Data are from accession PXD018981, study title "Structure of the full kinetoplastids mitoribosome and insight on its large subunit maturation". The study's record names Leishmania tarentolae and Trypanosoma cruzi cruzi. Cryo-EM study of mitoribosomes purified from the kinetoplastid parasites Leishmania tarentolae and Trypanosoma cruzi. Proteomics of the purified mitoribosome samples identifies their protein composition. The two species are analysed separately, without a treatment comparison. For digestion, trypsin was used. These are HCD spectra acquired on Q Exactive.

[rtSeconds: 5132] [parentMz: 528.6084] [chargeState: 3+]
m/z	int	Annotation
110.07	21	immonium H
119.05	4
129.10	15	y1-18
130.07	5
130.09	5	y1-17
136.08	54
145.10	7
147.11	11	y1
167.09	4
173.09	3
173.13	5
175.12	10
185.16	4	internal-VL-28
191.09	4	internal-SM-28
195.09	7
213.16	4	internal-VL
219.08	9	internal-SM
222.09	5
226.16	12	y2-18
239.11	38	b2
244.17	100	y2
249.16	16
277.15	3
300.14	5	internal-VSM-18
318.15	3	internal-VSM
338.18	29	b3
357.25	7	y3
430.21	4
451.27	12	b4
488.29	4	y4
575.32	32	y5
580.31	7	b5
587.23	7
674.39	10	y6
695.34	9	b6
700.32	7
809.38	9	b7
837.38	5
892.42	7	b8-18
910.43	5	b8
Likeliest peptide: THVLEDNTVSMIPK (confident, 99%)
Modified residues: none
Theoretical neutral mass: 1582.8025 Da
Share of listed intensity explained: 71%
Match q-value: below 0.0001
From protein: Uncharacterized protein (LtaPh_1507700, A0A640KDV4)
Taxon: Leishmania tarentolae
Neutral mass: 1582.803 Da
Order not shown by the fragments: T1-H2